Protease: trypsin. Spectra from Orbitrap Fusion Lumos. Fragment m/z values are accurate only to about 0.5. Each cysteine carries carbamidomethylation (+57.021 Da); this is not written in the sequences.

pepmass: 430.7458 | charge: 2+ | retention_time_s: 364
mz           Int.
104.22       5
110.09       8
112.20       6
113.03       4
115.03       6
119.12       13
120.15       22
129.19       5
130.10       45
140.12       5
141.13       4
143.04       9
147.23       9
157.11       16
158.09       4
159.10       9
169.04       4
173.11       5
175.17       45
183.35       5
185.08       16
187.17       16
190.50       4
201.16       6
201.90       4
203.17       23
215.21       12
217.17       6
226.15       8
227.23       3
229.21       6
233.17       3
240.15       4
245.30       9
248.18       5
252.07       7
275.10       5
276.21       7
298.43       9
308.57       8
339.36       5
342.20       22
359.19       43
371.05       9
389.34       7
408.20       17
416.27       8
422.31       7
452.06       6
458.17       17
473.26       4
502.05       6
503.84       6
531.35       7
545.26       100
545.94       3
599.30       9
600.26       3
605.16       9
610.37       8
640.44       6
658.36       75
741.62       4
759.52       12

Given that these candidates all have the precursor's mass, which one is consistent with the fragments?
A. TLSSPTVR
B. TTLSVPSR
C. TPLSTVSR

B, which is TTLSVPSR.

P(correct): 99%
Fragment ions:
157.11  y1-H2O
175.17  y1 or a2
185.08  b2-H2O
203.17  b2
342.20  y3-NH3
359.19  y3
458.17  y4
545.26  y5
599.30  b6
600.26  b6 isotope
640.44  y6-H2O
658.36  y6
759.52  y7